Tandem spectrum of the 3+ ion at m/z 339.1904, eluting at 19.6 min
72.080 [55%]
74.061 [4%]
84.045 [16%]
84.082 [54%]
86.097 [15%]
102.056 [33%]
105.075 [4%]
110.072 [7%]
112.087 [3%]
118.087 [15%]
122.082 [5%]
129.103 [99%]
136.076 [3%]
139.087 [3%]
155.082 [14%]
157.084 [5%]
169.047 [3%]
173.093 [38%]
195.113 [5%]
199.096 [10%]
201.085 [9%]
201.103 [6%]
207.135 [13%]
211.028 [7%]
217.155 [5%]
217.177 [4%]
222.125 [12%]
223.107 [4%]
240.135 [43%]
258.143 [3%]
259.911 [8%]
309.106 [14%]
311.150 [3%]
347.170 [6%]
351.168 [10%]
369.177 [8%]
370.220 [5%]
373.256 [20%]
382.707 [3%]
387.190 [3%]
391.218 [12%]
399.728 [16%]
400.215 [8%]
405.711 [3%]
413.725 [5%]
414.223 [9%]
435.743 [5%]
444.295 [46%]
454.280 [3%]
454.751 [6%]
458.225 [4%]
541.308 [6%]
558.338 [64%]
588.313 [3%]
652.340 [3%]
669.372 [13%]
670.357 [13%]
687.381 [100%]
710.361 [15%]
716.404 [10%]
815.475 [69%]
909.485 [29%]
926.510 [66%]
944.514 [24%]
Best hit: AEKENARVV (0.99)
Formula: C42H74N14O15
Theoretical neutral mass: 1014.5458 Da
Mass error: +3.5 ppm
Share of listed intensity explained: 66%
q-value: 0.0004
Protein match: Glucose 1,6-bisphosphate synthase (PGM2L1, Q6PCE3)
Position in protein: 320-328
Organism: Homo sapiens
Order not shown by the fragments: none
Fragment matches:
* 72.080 = immonium V
* 84.045 = immonium E-H2O
* 84.082 = immonium K-NH3
* 102.056 = immonium E
* 112.087 = immonium R-NH3
* 118.087 = y1
* 173.093 = a2
* 201.085 = b2
* 217.155 = y2
* 240.135 = internal EK-H2O
* 258.143 = internal EK
* 369.177 = internal EKE-H2O
* 373.256 = y3
* 387.190 = internal EKE
* 399.728 = y7-NH3^2+
* 444.295 = y4
* 458.225 = b4
* 541.308 = y5-NH3
* 558.338 = y5
* 669.372 = y6-H2O
* 670.357 = y6-NH3
* 687.381 = y6
* 815.475 = y7
* 926.510 = y8-H2O
* 944.514 = y8

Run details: Sample: Homo sapiens. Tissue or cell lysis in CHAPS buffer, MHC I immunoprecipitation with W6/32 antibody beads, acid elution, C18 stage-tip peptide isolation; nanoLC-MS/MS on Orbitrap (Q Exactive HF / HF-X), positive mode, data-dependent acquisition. Take into account that no protease digestion was applied to these peptides.